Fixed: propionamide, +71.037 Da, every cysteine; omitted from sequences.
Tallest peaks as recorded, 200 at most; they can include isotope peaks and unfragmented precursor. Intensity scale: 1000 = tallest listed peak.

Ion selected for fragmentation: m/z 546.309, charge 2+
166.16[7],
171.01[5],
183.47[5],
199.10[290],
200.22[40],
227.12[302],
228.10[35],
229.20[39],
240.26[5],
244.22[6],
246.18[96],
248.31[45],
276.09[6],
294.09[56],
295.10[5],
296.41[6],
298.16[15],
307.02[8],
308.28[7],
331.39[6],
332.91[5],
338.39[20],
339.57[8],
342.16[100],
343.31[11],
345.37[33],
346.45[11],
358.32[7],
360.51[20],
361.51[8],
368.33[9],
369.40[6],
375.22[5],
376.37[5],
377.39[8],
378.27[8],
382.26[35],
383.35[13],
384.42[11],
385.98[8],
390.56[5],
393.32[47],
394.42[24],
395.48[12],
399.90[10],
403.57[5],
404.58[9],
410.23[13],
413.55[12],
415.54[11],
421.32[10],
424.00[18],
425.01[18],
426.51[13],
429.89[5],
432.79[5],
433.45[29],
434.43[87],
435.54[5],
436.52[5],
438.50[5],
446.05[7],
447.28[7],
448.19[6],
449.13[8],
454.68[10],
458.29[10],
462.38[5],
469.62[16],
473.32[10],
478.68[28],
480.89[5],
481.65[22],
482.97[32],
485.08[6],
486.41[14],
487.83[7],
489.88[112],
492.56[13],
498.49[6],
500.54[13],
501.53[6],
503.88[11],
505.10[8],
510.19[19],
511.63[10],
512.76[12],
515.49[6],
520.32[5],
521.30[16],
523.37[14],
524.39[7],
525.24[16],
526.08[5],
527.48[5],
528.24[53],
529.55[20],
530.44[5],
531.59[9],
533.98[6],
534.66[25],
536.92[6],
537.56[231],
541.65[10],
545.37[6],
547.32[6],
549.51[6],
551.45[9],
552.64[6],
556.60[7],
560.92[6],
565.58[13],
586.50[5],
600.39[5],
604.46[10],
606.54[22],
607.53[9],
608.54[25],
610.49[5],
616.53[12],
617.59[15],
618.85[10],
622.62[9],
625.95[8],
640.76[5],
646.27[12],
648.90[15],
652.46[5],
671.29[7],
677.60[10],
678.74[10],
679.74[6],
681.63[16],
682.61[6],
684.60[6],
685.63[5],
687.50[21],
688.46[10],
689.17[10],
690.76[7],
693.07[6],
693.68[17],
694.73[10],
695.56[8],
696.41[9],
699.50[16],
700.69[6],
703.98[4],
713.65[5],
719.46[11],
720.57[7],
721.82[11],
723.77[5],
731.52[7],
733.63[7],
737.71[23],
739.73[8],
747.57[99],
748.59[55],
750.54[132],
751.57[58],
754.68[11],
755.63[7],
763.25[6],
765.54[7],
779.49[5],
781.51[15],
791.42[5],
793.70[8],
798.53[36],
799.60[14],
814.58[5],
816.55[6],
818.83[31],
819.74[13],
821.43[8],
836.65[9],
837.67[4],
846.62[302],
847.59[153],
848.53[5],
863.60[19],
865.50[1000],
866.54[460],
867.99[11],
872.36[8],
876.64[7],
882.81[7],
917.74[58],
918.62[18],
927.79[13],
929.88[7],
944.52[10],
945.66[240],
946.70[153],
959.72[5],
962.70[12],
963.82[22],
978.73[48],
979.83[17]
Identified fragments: 294.09 [y2 +FK]; 393.32 [y3 +V]; 606.54 [y5 +NV]; 750.54 [y7 +GS]; 865.50 [y8 +D]; 433.45 [y8 2+]; 978.73 [y9 +L]; 489.88 [y9 2+]; 227.12 [b2 +LL]; 342.16 [b3 +D]; 798.53 [b8]; 945.66 [b9 +F]; 199.10 [a2]; 537.56 [p-H2O 2+]; 607.53 [y5 iso1]; 751.57 [y7 iso1]; 799.60 [b8 iso1]; 866.54 [y8 iso1]; 946.70 [b9 iso1]; 979.83 [y9 iso1]
Top candidate: LLDGSNVVFK (confidence 0.99)
PTMs: none
Matched intensity: 55%
Neutral mass: 1090.603 Da
Cleavage: one end was not made by the enzyme
Order not fixed by the main ion series: G4-S5, N6-V7

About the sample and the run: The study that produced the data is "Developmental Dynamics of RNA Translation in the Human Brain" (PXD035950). Organism of origin: Homo sapiens. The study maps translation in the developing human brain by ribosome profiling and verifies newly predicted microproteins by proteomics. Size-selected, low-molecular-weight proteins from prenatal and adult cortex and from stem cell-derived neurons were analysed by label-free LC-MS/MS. Sample conditions: material: neurons. Digestion was done with trypsin. Acquisition details: instrument LTQ Orbitrap Velos, fragmentation CID. Fragments were measured at unit resolution, so match them within 0.5 m/z.